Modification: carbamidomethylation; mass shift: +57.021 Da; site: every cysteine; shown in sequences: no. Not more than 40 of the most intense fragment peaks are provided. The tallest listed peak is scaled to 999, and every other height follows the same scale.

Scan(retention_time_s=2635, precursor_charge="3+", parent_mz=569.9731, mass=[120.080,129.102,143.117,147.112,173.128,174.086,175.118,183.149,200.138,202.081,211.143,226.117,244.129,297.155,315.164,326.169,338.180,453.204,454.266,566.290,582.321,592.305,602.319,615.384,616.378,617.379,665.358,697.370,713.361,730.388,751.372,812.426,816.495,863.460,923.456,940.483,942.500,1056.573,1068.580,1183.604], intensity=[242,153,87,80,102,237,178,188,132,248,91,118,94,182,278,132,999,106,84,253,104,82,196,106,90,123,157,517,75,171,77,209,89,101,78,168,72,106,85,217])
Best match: NSLPIDKQFVIDYR, high
Modifications: none
Monoisotopic mass: 1706.8992 Da
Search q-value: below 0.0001
Organism: Caenorhabditis elegans
Measured neutral mass: 1706.897 Da
Order taken from the database: N1-S2, P4-I5
Interpreted peaks:
y1: 175.118
y2: 338.180
y3: 453.204
y4: 566.290
y5: 665.358
y6: 812.426
y7: 940.483
y8: 1068.580
y9: 1183.604
y9++: 592.305
y11++: 697.370
b2: 202.081
b3: 315.164
y7-NH3: 923.456
b3-H2O: 297.155
a2: 174.086
int. LP-CO: 183.149
int. LP: 211.143
int. DK: 244.129
int. PID: 326.169
int. PIDK: 454.266
int. PIDKQ: 582.321
Imm-F: 120.080

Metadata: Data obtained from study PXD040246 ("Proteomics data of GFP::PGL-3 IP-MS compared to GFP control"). The specimen is from Caenorhabditis elegans. Experimental condition: material: embryos; treatment: heat stress (26 °C); extract: GFP-Trap immunoprecipitation. Peptides were produced with trypsin as the protease. Which instrument and fragmentation? Orbitrap Exploris 480 and HCD.